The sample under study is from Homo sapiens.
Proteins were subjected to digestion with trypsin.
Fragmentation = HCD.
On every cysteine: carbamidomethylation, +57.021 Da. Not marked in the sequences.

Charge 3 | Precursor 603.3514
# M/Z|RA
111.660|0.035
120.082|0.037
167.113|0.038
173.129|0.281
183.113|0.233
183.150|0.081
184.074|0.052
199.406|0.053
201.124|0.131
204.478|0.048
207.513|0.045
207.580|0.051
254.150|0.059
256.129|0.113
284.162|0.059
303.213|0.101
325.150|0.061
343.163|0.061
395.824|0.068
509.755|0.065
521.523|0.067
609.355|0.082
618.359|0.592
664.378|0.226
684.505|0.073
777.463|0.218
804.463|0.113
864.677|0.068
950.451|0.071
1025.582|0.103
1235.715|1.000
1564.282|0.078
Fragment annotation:
immonium F 120.082
a2 173.129
b2-H2O 183.113
b2 201.124
b3-H2O 254.150
y2 303.213
y10-H2O++ 609.355
y10++ 618.359
y5 664.378
y6 777.463
y14++ 804.463
y8 1025.582
y10 1235.715
Interpretation: LSATTVPLTFLFVDRK (90%)
Calculated monoisotopic mass: 1807.0244 Da | Bond coverage: 6 of 15 | Source protein: Ret finger protein-like 2 (RFPL2, O75678) | Taxon: Homo sapiens | Neutral mass: 1807.032 Da | Residues whose order the peaks leave open: L1-S2, A3-V6, P7-L8, T9-F10, F12-D14, R15-K16